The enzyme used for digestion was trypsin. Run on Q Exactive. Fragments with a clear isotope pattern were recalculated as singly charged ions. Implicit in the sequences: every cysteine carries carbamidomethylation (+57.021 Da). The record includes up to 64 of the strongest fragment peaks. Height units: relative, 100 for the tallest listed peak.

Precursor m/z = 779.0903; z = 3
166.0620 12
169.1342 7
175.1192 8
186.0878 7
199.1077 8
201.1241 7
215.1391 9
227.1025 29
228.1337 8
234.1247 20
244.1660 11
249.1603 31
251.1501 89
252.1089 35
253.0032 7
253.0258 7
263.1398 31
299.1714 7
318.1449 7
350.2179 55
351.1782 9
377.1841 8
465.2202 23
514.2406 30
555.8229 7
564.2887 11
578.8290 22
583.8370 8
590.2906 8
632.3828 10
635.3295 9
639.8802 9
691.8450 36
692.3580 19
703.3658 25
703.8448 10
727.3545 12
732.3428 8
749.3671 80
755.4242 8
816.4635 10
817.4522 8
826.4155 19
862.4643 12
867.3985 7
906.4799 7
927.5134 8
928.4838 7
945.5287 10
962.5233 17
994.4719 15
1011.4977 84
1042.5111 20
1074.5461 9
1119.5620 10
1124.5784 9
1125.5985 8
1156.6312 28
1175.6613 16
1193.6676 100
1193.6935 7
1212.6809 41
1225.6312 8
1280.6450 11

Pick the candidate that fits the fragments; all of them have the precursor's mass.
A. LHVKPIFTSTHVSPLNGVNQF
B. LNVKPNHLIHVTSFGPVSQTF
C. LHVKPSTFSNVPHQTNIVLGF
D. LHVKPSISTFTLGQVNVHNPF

Answer: D (LHVKPSISTFTLGQVNVHNPF). Matched b and y fragment ions: 4 for A, 3 for B, 3 for C and 12 for D.

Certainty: confident
Fragment assignments: b11-H2O (1193.6676); b2 (251.1501); y9 (1011.4977); b3 (350.2179); y2 (263.1398); y4 (514.2406); internal NVHN (465.2202); y7 (826.4155); y9-NH3 (994.4719); y6 (727.3545); y10 (1124.5784); internal NVH (351.1782); y3 (377.1841); b14++ (755.4242); y11 (1225.6312); internal LGQ (299.1714); b10++ (555.8229)